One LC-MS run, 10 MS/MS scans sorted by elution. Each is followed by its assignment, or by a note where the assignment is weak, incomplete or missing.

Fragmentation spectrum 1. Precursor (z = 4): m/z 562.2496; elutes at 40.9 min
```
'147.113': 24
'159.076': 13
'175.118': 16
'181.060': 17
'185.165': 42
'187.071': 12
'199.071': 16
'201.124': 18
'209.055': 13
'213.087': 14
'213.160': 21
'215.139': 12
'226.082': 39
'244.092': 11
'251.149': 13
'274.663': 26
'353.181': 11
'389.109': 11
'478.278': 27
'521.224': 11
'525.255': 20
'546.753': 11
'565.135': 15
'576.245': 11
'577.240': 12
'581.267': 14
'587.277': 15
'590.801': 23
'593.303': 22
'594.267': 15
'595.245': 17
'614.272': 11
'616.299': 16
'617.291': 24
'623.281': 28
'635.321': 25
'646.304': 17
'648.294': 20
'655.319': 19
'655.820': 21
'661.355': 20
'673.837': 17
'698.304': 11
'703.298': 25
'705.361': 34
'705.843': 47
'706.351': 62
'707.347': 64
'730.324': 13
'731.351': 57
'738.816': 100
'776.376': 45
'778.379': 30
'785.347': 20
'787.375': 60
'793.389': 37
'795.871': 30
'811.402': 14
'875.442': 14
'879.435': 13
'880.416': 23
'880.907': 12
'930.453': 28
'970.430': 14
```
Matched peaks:
| m/z | ion |
|---|---|
| 147.113 | y1+ |
| 635.321 | y5+ |
| 706.351 | y6+ |
| 793.389 | y7+ |
| 930.453 | y8+ |
| 590.801 | y10++ |
| 655.319 | y11++ |
| 705.843 | y12++ |
| 787.375 | y13++ |
| 525.255 | y13+++ |
| 880.416 | y15++ |
| 587.277 | y15+++ |
| 244.092 | b2+ |
| 776.376 | y7-NH3+ |
| 646.304 | y11-H2O++ |
| 778.379 | y13-H2O++ |
| 226.082 | b2-H2O+ |
| 655.820 | y11++ isotope |
Rank 1: ENENGEYTEHLHSASC(cam)QIK
Probability correct: 65%
Runners-up: Q(deam)NENGEYTEHLHSASC(cam)QIK [10%]; QN(deam)ENGEYTEHLHSASC(cam)QIK [5%]; QNEN(deam)GEYTEHLHSASC(cam)QIK [5%]
Precursor neutral mass: 2244.969 Da

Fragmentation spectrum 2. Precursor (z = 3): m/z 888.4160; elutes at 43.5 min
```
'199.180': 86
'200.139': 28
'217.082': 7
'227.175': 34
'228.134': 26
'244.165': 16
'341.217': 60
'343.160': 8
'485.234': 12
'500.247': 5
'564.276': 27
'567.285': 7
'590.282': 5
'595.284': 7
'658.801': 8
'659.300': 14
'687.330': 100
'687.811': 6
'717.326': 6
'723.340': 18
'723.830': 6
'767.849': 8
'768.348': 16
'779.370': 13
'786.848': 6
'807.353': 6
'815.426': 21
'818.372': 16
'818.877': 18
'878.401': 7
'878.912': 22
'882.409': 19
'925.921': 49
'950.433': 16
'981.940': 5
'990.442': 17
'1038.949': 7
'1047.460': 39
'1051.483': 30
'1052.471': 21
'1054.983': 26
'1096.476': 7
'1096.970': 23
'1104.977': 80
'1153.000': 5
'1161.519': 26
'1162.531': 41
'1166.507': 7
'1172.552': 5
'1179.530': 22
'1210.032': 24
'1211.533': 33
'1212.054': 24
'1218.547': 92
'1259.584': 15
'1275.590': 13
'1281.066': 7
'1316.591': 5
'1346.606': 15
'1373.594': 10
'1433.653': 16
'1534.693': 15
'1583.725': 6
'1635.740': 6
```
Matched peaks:
| m/z | ion |
|---|---|
| 590.282 | y5+ |
| 687.330 | y6+ |
| 815.426 | y7+ |
| 1172.552 | y10+ |
| 1259.584 | y11+ |
| 1346.606 | y12+ |
| 1433.653 | y13+ |
| 717.326 | y13++ |
| 1534.693 | y14+ |
| 767.849 | y14++ |
| 1635.740 | y15+ |
| 818.372 | y15++ |
| 882.409 | y16++ |
| 925.921 | y17++ |
| 990.442 | y18++ |
| 1047.460 | y19++ |
| 1104.977 | y20++ |
| 1161.519 | y21++ |
| 1218.547 | y22++ |
| 227.175 | b2+ |
| 341.217 | b3+ |
| 1038.949 | y19-NH3++ |
| 1153.000 | y21-NH3++ |
| 1210.032 | y22-NH3++ |
| 199.180 | a2+ |
| 200.139 | int(IN-CO) |
| 217.082 | int(ES) |
| 228.134 | int(IN) |
| 343.160 | int(NLD) |
| 768.348 | y14++ isotope |
| 818.877 | y15++ isotope |
Rank 1: IINLDNESQTTSSSNNEKPGEQEK picked at isotope +1
Probability correct: 90%
PTMs: none
Bond coverage: 16 of 23
Source protein: WD repeat-containing protein 48 (WDR48, Q8TAF3)
Precursor neutral mass: 2662.226 Da (M+1 peak)
Order not shown by the fragments: N15-E17, G20-K24

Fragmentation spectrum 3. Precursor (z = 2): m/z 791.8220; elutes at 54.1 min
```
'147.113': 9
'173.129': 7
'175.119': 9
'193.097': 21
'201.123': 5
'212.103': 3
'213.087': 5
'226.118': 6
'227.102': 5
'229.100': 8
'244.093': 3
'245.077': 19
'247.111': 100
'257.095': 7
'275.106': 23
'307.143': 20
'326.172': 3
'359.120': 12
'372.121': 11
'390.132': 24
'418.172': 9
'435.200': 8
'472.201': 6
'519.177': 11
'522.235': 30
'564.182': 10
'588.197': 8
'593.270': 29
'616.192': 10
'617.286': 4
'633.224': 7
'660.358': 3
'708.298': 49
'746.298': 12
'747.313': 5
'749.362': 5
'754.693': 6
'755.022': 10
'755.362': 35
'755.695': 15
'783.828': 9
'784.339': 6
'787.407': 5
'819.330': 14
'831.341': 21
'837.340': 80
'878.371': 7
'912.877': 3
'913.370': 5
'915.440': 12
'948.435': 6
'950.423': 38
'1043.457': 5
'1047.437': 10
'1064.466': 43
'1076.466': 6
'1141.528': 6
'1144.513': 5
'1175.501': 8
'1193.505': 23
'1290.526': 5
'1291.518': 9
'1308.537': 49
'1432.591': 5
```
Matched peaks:
| m/z | ion |
|---|---|
| 147.113 | y1+ |
| 307.143 | y2+ |
| 435.200 | y3+ |
| 522.235 | y4+ |
| 593.270 | y5+ |
| 708.298 | y6+ |
| 837.340 | y7+ |
| 950.423 | y8+ |
| 1064.466 | y9+ |
| 1193.505 | y10+ |
| 1308.537 | y11+ |
| 418.172 | y3-NH3+ |
| 819.330 | y7-H2O+ |
| 1047.437 | y9-NH3+ |
| 1175.501 | y10-H2O+ |
| 1290.526 | y11-H2O+ |
| 1291.518 | y11-NH3+ |
| 244.093 | int(EN) |
| 245.077 | int(DE) |
| 359.120 | int(DEN) |
| 472.201 | int(LDEN) |
Rank 1: C(cam)LDENLEDASQC(cam)K picked at isotope +1
Probability correct: 90%
PTMs: carbamidomethylation on C1 and carbamidomethylation on C12
Bond coverage: 11 of 12
Source protein: Cytochrome c oxidase assembly factor 6 homolog (COA6, Q5JTJ3)
Precursor neutral mass: 1581.629 Da (M+1 peak)
Order not shown by the fragments: C1-L2

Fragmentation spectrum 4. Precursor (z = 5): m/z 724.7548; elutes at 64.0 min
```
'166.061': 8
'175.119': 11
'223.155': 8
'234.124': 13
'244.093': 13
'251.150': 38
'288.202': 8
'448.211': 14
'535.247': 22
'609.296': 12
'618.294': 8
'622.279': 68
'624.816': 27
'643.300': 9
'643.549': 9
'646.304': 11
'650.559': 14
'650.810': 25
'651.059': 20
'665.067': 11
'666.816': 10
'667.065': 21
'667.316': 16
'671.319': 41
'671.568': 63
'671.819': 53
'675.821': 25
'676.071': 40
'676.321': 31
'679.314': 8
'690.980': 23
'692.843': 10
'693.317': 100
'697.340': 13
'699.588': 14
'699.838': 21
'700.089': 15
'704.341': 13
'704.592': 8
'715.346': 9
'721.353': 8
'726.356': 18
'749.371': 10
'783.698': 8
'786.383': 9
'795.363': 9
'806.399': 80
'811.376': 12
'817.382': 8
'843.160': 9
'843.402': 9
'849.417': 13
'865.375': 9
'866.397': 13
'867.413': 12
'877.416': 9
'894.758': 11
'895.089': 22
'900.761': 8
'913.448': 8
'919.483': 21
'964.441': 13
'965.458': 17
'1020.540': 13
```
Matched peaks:
| m/z | ion |
|---|---|
| 175.119 | y1+ |
| 448.211 | y4+ |
| 535.247 | y5+ |
| 622.279 | y6+ |
| 693.317 | y7+ |
| 806.399 | y8+ |
| 919.483 | y9+ |
| 1020.540 | y10+ |
| 749.371 | y14++ |
| 251.150 | b2+ |
| 715.346 | b6+ |
| 900.761 | b22+++ |
| 877.416 | y16-NH3++ |
| 697.340 | b6-H2O+ |
| 223.155 | a2+ |
Rank 1: LHTFESHKDEIFQVHWSPHNETILASSGTDR picked at isotope +1
Probability correct: 90%
PTMs: none
Bond coverage: 11 of 30
Source protein: Histone-binding protein RBBP7 (RBBP7, Q16576)
Precursor neutral mass: 3618.738 Da (M+1 peak)
Order not shown by the fragments: L1-H2, T3-S6, H7-S17, P18-E21, G28-D30

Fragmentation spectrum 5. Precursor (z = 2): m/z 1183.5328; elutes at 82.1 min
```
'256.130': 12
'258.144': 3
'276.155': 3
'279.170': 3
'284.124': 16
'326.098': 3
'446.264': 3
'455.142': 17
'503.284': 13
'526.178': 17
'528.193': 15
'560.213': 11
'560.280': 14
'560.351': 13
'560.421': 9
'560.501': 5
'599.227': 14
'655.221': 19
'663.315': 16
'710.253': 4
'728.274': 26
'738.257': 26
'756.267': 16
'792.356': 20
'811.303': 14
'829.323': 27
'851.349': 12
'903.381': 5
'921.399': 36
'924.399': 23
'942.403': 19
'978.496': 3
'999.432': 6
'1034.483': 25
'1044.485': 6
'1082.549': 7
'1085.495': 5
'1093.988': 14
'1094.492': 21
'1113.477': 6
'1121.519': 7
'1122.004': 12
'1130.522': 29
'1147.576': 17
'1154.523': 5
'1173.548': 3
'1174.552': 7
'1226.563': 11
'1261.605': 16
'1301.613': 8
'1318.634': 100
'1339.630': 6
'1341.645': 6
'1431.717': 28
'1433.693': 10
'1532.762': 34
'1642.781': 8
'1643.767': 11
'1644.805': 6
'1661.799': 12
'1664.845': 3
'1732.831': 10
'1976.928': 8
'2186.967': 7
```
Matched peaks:
| m/z | ion |
|---|---|
| 276.155 | y2+ |
| 446.264 | y4+ |
| 503.284 | y5+ |
| 663.315 | y6+ |
| 792.356 | y7+ |
| 921.399 | y8+ |
| 1034.483 | y9+ |
| 1147.576 | y10+ |
| 1261.605 | y11+ |
| 1318.634 | y12+ |
| 1431.717 | y13+ |
| 1532.762 | y14+ |
| 1661.799 | y15+ |
| 1732.831 | y16+ |
| 1976.928 | y18+ |
| 258.144 | y2-H2O+ |
| 903.381 | y8-H2O+ |
| 1301.613 | y12-NH3+ |
| 1044.485 | y19-H2O++ |
Rank 1: (ac)-M(ox)AEDEAETIGNLIEEC(cam)GGLEK
Probability correct: 90%
PTMs: acetylation on the N-terminus, oxidation on M1 and carbamidomethylation on C16
Precursor mass error: +8.8 ppm
Bond coverage: 15 of 20
Source protein: Importin subunit alpha-3 (KPNA4, O00629)
Precursor neutral mass: 2365.051 Da
Order not shown by the fragments: M1-E3, D4-E5, G18-L19, E20-K21

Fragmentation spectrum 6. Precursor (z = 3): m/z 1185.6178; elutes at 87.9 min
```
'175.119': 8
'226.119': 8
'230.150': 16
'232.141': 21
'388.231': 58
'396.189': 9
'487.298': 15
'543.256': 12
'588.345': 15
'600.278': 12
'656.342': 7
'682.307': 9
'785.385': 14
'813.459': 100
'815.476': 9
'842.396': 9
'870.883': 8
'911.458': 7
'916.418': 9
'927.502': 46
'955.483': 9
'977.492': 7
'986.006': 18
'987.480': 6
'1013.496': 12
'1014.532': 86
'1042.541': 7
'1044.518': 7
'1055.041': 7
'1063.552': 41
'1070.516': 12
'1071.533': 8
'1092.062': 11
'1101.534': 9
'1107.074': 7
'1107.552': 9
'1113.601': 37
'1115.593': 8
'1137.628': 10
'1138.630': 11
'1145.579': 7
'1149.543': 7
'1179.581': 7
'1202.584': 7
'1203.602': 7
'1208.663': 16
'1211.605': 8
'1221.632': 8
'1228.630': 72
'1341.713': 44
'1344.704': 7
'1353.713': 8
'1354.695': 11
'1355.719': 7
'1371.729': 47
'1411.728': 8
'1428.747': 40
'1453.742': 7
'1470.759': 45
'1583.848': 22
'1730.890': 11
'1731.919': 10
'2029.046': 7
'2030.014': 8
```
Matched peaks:
| m/z | ion |
|---|---|
| 175.119 | y1+ |
| 232.141 | y2+ |
| 388.231 | y4+ |
| 487.298 | y5+ |
| 588.345 | y6+ |
| 813.459 | y8+ |
| 927.502 | y9+ |
| 1014.532 | y10+ |
| 1113.601 | y11+ |
| 1228.630 | y12+ |
| 1341.713 | y13+ |
| 1470.759 | y14+ |
| 1583.848 | y15+ |
| 2029.046 | y19+ |
| 1063.552 | y20++ |
| 1092.062 | y21++ |
| 1137.628 | b10+ |
| 1208.663 | b11+ |
| 1371.729 | b12+ |
| 1428.747 | b13+ |
| 986.006 | b18++ |
| 1042.541 | b19++ |
| 1107.074 | b20++ |
| 1211.605 | y12-NH3+ |
| 1453.742 | y14-NH3+ |
| 1055.041 | y20-NH3++ |
| 1353.713 | b12-H2O+ |
| 1354.695 | b12-NH3+ |
| 1411.728 | b13-NH3+ |
| 977.492 | b18-NH3++ |
| 226.119 | int(PQ) |
| 230.150 | int(TK) |
| 396.189 | int(PPSN) |
| 543.256 | int(PPSNF) |
| 656.342 | int(PPSNFL) |
| 1138.630 | b10+ isotope |
Rank 1: LITKPQNLNDAYGPPSNFLEIDVSNPQTVGVGR picked at isotope +1
Probability correct: 90%
PTMs: none
Bond coverage: 18 of 32
Source protein: Sorting nexin-3 (SNX3, O60493)
Precursor neutral mass: 3553.832 Da (M+1 peak)
Order not shown by the fragments: L1-D10, P15-F18, P26-Q27, G30-V31

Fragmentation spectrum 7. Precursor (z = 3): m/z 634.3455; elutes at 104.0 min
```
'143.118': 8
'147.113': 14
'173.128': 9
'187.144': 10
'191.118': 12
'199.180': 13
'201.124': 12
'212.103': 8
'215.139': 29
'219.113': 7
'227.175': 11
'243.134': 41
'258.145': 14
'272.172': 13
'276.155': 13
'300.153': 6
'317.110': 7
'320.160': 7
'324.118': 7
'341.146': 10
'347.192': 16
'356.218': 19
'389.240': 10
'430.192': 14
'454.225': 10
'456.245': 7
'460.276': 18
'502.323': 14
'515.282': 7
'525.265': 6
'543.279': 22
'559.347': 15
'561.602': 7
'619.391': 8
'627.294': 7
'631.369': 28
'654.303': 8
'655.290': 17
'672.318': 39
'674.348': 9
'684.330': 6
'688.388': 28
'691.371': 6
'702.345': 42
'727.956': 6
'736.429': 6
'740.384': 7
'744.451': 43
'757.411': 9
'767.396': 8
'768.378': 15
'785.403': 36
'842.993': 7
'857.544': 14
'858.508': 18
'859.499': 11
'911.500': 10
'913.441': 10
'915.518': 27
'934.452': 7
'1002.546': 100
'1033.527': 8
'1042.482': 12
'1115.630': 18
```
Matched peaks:
| m/z | ion |
|---|---|
| 147.113 | y1+ |
| 276.155 | y2+ |
| 347.192 | y3+ |
| 460.276 | y4+ |
| 559.347 | y5+ |
| 688.388 | y6+ |
| 915.518 | y9+ |
| 1002.546 | y10+ |
| 1115.630 | y11+ |
| 243.134 | b2+ |
| 356.218 | b3+ |
| 672.318 | b6+ |
| 785.403 | b7+ |
| 258.145 | y2-H2O+ |
| 654.303 | b6-H2O+ |
| 655.290 | b6-NH3+ |
| 767.396 | b7-H2O+ |
| 768.378 | b7-NH3+ |
| 215.139 | a2+ |
| 757.411 | a7+ |
| 173.128 | int(LS-CO) |
| 199.180 | int(II-CO) |
| 201.124 | int(LS) |
| 227.175 | int(II) |
| 300.153 | int(GLE) |
| 317.110 | int(SDN) |
| 430.192 | int(LSDN) |
| 456.245 | int(DNII) |
Rank 1: LELSDNIISGGLEVLAEK picked at isotope +1
Probability correct: 90%
PTMs: none
Bond coverage: 12 of 17
Source protein: Acidic leucine-rich nuclear phosphoprotein 32 family member E (ANP32E, Q9BTT0)
Precursor neutral mass: 1900.015 Da (M+1 peak)
Order not shown by the fragments: L1-E2, S4-N6, G10-L12

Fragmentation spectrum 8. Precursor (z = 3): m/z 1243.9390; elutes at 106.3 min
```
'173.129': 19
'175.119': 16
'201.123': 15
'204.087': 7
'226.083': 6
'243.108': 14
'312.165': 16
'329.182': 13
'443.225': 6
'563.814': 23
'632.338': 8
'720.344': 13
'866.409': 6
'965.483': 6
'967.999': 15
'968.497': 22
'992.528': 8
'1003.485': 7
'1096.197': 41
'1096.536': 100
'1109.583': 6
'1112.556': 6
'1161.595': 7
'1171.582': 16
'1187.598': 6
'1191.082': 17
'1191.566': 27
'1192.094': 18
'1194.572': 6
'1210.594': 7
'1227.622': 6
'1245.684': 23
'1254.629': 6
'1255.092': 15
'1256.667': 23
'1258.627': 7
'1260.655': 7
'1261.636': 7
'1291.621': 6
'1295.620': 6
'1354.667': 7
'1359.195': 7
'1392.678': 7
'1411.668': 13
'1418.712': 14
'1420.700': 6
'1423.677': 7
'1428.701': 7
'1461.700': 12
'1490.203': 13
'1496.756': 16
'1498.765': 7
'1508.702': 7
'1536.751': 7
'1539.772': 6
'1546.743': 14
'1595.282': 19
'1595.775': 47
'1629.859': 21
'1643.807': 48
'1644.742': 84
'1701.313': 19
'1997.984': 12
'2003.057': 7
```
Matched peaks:
| m/z | ion |
|---|---|
| 175.119 | y1+ |
| 720.344 | y6+ |
| 1109.583 | y9+ |
| 1256.667 | y10+ |
| 1461.700 | y24++ |
| 1490.203 | y25++ |
| 1546.743 | y26++ |
| 1595.282 | y27++ |
| 1643.807 | y28++ |
| 201.123 | b2+ |
| 329.182 | b3+ |
| 443.225 | b4+ |
| 1354.667 | y11-NH3+ |
| 1420.700 | b14-NH3+ |
| 1539.772 | b27-H2O++ |
| 173.129 | a2+ |
| 1595.775 | y27++ isotope |
Rank 1: TVQNPPLGTVVDSEATRNEWYDFYLISQVAC(cam)R picked at isotope +1
Probability correct: 85%
PTMs: carbamidomethylation on C31
Bond coverage: 11 of 31
Source protein: Piwi-like protein 4 (PIWIL4, Q7Z3Z4)
Precursor neutral mass: 3728.795 Da (M+1 peak)
Order not shown by the fragments: T1-V2, T9-D22, Y24-I26, S27-C31

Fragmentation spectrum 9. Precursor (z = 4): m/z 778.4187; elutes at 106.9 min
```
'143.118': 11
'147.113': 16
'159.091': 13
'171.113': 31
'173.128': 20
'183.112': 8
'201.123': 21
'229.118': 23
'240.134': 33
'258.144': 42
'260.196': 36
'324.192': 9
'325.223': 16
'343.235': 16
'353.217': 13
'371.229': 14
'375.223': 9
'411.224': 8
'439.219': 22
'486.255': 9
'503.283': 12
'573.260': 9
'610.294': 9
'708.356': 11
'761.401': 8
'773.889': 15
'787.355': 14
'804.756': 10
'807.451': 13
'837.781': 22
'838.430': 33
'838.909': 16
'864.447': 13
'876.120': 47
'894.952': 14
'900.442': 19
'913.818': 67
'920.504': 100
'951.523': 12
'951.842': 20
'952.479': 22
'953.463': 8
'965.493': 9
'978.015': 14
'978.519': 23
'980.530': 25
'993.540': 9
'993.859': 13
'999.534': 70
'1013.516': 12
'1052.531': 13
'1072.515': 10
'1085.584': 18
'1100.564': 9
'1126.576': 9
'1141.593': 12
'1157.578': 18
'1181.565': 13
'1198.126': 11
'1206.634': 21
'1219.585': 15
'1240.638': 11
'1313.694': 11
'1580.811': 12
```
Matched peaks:
| m/z | ion |
|---|---|
| 147.113 | y1+ |
| 260.196 | y2+ |
| 375.223 | y3+ |
| 503.283 | y4+ |
| 807.451 | y13++ |
| 920.504 | y15++ |
| 978.015 | y16++ |
| 1085.584 | y18++ |
| 1206.634 | y20++ |
| 804.756 | y20+++ |
| 837.781 | y21+++ |
| 1313.694 | y22++ |
| 876.120 | y22+++ |
| 913.818 | y23+++ |
| 951.523 | y24+++ |
| 980.530 | y25+++ |
| 999.534 | y26+++ |
| 171.113 | b2+ |
| 258.144 | b3+ |
| 371.229 | b4+ |
| 1198.126 | b21++ |
| 486.255 | y4-NH3+ |
| 240.134 | b3-H2O+ |
| 353.217 | b4-H2O+ |
| 143.118 | a2+ |
| 343.235 | a4+ |
| 173.128 | int(SL-CO) |
| 183.112 | int(SL-H2O) |
| 201.123 | int(SL) |
| 229.118 | int(ID) |
| 978.519 | y16++ isotope |
Rank 1: IGSLIDVNQSKDPEGLRVFYYLVQDLK picked at isotope +1
Probability correct: 90%
PTMs: none
Bond coverage: 16 of 26
Precursor neutral mass: 3109.646 Da (M+1 peak)
Order not shown by the fragments: N8-Q9, S10-K11, P13-E14, G15-Y21, L22-V23

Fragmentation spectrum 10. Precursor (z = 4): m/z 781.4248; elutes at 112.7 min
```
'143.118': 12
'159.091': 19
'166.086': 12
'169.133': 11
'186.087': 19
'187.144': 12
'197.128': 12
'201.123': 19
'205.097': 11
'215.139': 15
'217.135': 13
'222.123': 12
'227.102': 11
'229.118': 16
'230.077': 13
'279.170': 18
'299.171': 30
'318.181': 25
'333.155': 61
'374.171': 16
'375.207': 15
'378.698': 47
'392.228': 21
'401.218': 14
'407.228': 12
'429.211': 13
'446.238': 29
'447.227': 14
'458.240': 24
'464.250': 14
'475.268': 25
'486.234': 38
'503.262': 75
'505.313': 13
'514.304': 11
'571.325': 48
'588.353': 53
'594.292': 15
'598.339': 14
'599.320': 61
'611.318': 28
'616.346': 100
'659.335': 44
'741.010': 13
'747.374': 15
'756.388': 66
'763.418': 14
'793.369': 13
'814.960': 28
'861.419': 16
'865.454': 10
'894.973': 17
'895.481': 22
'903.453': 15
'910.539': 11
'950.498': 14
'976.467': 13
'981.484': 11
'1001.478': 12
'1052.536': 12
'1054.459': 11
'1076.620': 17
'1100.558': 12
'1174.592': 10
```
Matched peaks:
| m/z | ion |
|---|---|
| 861.419 | b7+ |
| 374.171 | b6-NH3++ |
| 486.234 | b8-H2O++ |
| 159.091 | Imm-W |
Rank 1: YWTKQGPQQTLYVPRFLLFPRGALN(deam)K
Probability correct: 15%
Runners-up: ADVHGTVQATFILKDAFAGGVKPFELHPR picked at isotope +1 [10%]; YWTKQGPQ(deam)QTLYVPRFLLFPRGALNK [10%]; YWTKQGPQQ(deam)TLYVPRFLLFPRGALNK [10%]
Precursor neutral mass: 3121.670 Da

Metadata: Sampled organism(s): Homo sapiens. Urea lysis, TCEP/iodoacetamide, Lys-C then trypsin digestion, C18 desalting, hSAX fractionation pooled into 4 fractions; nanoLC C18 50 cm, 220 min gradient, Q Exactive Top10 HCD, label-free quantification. Experimental condition: strain: NB4; material: cells; medium: RPMI-1640; method: label-free nanoLC-MS/MS, Q Exactive, Top10 HCD. The proteins were cleaved with trypsin. Fragmentation type: HCD.